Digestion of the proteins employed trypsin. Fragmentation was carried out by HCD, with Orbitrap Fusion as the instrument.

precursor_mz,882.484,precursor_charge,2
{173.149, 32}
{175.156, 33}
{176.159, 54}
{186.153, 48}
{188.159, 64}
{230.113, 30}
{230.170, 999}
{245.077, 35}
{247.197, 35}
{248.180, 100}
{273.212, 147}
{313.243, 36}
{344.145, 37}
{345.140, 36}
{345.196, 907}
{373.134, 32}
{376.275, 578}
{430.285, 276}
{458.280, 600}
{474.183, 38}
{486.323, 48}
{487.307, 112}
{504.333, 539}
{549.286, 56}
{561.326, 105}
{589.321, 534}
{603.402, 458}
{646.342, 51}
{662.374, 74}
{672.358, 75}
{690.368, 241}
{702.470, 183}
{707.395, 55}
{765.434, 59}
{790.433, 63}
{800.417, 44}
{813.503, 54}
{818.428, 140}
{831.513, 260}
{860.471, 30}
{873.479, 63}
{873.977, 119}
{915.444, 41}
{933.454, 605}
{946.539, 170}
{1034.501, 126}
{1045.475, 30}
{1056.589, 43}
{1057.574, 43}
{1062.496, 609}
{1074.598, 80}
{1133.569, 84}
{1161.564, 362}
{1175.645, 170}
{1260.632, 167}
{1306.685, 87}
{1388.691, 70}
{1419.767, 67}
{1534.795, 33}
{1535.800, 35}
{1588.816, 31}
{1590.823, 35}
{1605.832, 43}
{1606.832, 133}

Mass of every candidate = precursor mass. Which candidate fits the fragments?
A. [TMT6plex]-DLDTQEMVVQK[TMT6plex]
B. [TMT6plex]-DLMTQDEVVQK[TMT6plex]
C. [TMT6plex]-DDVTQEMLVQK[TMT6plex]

Which one? B, [TMT6plex]-DLMTQDEVVQK[TMT6plex].

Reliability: 0.99
Assignments:
376.275	y1
504.333	y2
603.402	y3
702.470	y4
831.513	y5
946.539	y6
1074.598	y7
1175.645	y8
1306.685	y9
1419.767	y10
345.196	b1
458.280	b2
589.321	b3
690.368	b4
818.428	b5
933.454	b6
1062.496	b7
1161.564	b8
1260.632	b9
1388.691	b10
486.323	y2-18
487.307	y2-17
813.503	y5-18
1056.589	y7-18
1057.574	y7-17
672.358	b4-18
800.417	b5-18
915.444	b6-18
1045.475	b7-17
430.285	a2
561.326	a3
662.374	a4
790.433	a5
1034.501	a7
1133.569	a8
873.479	precursor-18^2+
873.977	precursor-17^2+
230.113	TQ internal
245.077	DE internal
344.145	DEV internal
345.140	TQD internal
373.134	QDE internal
474.183	TQDE internal
230.170	tag ion